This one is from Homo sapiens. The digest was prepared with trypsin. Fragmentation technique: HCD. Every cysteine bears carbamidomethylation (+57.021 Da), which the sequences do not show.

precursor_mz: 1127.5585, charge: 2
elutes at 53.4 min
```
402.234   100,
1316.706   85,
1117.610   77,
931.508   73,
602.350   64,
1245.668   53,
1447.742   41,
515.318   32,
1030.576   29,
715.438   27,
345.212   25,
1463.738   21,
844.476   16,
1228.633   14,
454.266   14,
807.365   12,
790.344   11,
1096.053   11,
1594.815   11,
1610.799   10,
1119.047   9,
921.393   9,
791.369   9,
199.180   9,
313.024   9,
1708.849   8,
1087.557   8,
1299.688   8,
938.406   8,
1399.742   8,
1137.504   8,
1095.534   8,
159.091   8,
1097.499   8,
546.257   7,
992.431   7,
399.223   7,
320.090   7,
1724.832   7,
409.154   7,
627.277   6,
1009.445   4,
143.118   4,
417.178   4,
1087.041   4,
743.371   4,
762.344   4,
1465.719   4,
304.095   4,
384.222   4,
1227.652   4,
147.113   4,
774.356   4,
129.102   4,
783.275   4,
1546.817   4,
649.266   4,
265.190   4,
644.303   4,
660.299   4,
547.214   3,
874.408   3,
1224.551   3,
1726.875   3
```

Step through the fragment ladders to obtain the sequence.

Precursor (2+) at m/z 1127.5585: neutral mass 2253.102 Da.

The y series goes from the C-terminus, and its starting value is water plus a proton (19.018):
y1 147.113: +128.095 = K
y3 345.212: +198.099 = a gap (could be P + T, in either order)
y4 402.234: +57.022 = G
y5 515.318: +113.084 = L/I
y6 602.350: +87.032 = S
y7 715.438: +113.088 = L/I
y8 844.476: +129.038 = E
y9 931.508: +87.032 = S
y10 1030.576: +99.068 = V
y11 1117.610: +87.034 = S
y12 1245.668: +128.058 = Q
y13 1316.706: +71.038 = A
y14 1447.742: +131.036 = M
y15 1594.815: +147.073 = F
y16 1708.849: +114.034 = N
Remaining mass between the last y ion and MH+: 545.26 = an unresolved gap

Take a proton (1.007) as the start and read the b series from the N-terminus:
b 399.223: +398.216 = an unresolved gap
b 546.257: +147.034 = M(+15.99)
b 660.299: +114.042 = N
b 807.365: +147.066 = F
b 938.406: +131.041 = M
b 1009.445: +71.039 = A
b 1137.504: +128.059 = Q

That gives <gap 398.216>M(+15.99)NFMAQSVSELSLG<gap 198.099>K; these steps do not settle the rest. Any L could be I.

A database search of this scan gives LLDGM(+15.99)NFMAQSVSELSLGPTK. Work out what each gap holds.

398.216 = LLDG (calculated 398.217)
198.099 = PT (calculated 198.100)
Total: 2253.102 Da calculated, 2253.102 Da from the precursor.

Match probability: 99%
Peak assignments: 402.234 [y4], 1316.706 [y13], 1117.610 [y11], 931.508 [y9], 602.350 [y6], 1245.668 [y12], 1447.742 [y14], 515.318 [y5], 1030.576 [y10], 715.438 [y7], 345.212 [y3], 844.476 [y8], 1228.633 [y12-NH3], 807.365 [b7], 790.344 [b7-NH3], 1594.815 [y15], 1119.047 [precursor-NH3(2+)], 921.393 [b8-NH3], 199.180 [a2], 1708.849 [y16], 1299.688 [y13-NH3], 938.406 [b8], 1137.504 [b10], 546.257 [b5], 399.223 [b4], 320.090 [DGM(+15.99) internal], 409.154 [M(+15.99)NF internal], 1009.445 [b9], 743.371 [b7-CH4SO], 384.222 [y4-H2O], 1227.652 [y12-H2O], 147.113 [y1], 129.102 [y1-H2O], 660.299 [b6], 874.408 [b8-CH4SO]